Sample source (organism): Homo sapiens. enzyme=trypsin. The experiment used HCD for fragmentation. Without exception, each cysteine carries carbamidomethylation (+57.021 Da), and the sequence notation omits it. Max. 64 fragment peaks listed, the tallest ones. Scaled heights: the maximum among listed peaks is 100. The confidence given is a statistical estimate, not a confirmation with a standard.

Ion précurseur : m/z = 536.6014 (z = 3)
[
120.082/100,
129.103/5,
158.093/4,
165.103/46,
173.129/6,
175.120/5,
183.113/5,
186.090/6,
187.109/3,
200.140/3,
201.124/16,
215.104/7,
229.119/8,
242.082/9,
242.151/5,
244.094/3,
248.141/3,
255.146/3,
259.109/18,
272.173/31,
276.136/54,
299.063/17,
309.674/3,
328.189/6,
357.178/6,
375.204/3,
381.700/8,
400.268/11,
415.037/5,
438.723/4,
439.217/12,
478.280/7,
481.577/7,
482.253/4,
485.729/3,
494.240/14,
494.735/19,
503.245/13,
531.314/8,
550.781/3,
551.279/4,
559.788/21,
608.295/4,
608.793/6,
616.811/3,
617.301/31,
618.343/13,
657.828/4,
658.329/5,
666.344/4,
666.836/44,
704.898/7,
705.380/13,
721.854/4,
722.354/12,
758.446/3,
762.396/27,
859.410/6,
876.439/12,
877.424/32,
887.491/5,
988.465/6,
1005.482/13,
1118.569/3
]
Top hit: FQVDLQN(+0.98)GSSMKPR
Posterior probability: 75%
Other candidates: FQVDLQ(+0.98)NGSSMKPR, probability 25%
The fragments leave the site open.
Protein match: Galectin-8 (LGALS8, O00214)
Position in protein: 46-59
Species: Homo sapiens
Precursor neutral mass: 1606.782 Da
Assignments, assuming the first: y_1 = 175.12 | y_2 = 272.17 | y_3 = 400.27 | y_4 = 531.31 | y_5 = 618.34 | y_5^2 = 309.67 | y_6 = 705.38 | y_7 = 762.40 | y_7^2 = 381.70 | y_8 = 877.42 | y_8^2 = 439.22 | y_9 = 1005.48 | y_9^2 = 503.25 | y_10 = 1118.57 | y_10^2 = 559.79 | y_11^2 = 617.30 | y_12^2 = 666.84 | b_2 = 276.14 | b_3 = 375.20 | y_1-17 = 158.09 | y_2-17 = 255.15 | y_8-18 = 859.41 | y_9-17 = 988.47 | y_9-18^2 = 494.24 | y_9-17^2 = 494.74 | y_10-18^2 = 550.78 | y_10-17^2 = 551.28 | y_11-18^2 = 608.30 | y_11-17^2 = 608.79 | y_12-18^2 = 657.83 | y_12-17^2 = 658.33 | y_13-18^2 = 721.85 | y_13-17^2 = 722.35 | b_2-17 = 259.11 | a_2 = 248.14 | internal-VD-28 = 187.11 | internal-DL-28 = 201.12 | internal-VD = 215.10 | internal-DL = 229.12 | internal-LQ = 242.15 | internal-QN(+0.98) = 244.09 | internal-VDL = 328.19 | internal-DLQ = 357.18 | F immonium = 120.08